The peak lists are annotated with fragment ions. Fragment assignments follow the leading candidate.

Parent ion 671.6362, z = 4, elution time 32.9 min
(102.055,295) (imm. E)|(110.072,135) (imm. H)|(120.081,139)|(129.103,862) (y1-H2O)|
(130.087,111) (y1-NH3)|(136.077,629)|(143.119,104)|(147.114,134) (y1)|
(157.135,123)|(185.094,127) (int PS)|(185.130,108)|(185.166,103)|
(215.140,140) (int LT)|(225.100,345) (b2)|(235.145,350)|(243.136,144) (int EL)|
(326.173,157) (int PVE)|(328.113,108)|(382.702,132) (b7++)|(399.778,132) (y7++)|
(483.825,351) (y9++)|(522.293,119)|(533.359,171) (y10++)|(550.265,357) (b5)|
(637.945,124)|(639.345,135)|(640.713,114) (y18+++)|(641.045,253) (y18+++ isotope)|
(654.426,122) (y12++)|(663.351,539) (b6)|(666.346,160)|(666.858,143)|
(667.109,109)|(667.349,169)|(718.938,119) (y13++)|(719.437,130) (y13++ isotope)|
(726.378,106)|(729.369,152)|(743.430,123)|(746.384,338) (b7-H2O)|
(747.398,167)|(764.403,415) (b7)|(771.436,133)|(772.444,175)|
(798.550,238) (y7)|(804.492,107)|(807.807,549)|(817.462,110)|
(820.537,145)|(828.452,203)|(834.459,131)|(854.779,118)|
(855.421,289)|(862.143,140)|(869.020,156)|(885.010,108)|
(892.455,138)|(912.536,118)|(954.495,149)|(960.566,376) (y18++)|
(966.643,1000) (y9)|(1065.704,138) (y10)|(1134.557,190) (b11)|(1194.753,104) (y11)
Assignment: SHPVELTPSEGIEIEVPAPTKILVK [0.99]
Chemical formula: C122H203N29O38 | Theoretical neutral mass: 2682.4844 Da | Precursor error: +11.7 ppm | Bond coverage: 12 of 24 | Organism: Acididesulfobacillus acetoxydans | Measured neutral mass: 2682.516 Da | Residues whose order the peaks leave open: S1-H2, P3-E5, P8-G11, P17-A18, P19-V24

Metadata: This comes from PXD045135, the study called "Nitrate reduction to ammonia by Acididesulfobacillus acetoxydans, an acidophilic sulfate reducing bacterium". Species: Acididesulfobacillus acetoxydans. Experimental condition: strain: DSM 29876; material: cells; medium: anoxic basal medium with glycerol and yeast extract; time: mid-exponential phase; treatment: sulfate as electron acceptor (20 mM sulfate). The digest was prepared with trypsin. MS instrument: Orbitrap Exploris 480 | fragmentation: HCD.